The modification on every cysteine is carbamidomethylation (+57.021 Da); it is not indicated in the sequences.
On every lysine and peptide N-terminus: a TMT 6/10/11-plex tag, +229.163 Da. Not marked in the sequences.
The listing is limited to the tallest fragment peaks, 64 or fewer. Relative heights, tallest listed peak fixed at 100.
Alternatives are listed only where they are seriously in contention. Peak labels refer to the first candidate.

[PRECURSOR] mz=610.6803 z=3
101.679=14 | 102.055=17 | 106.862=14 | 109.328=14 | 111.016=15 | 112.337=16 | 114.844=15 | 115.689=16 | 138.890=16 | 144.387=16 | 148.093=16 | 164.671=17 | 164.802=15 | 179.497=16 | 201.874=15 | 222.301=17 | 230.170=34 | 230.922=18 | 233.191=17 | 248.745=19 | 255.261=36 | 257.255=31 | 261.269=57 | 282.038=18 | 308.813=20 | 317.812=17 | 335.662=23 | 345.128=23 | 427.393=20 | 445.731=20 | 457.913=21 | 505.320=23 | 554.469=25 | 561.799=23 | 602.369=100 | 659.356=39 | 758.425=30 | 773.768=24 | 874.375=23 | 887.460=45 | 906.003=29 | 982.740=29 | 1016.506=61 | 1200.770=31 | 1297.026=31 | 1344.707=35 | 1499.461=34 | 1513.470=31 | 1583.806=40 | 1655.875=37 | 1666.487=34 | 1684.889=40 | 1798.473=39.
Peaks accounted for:
y2: 505.320
y3: 602.369
b4: 659.356
b5: 758.425
b6: 887.460
b7: 1016.506
immonium E: 102.055
intact tag: 230.170
Best hit: SDVQVEEVLPEK
P(correct): 0.99
Molecular formula: C75[13C]8H138N16[15N]2O27 | Mass error: +0.2 ppm | Backbone bonds with an ion: 6 of 11 | Taxon: Mytilus galloprovincialis | Neutral mass: 1829.019 Da

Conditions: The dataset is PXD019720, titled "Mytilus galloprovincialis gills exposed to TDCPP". The sample under study is from Mytilus galloprovincialis. The sample: run type: fraction series; material: gills; mixed conditions: control, solvent control (acetone) and TDCPP 10 µg/L at 7 and 28 days; extract: high pH reversed-phase peptide fraction; fraction: fraction 1. Digest: trypsin. The experiment used LTQ Orbitrap Elite as its mass spectrometer.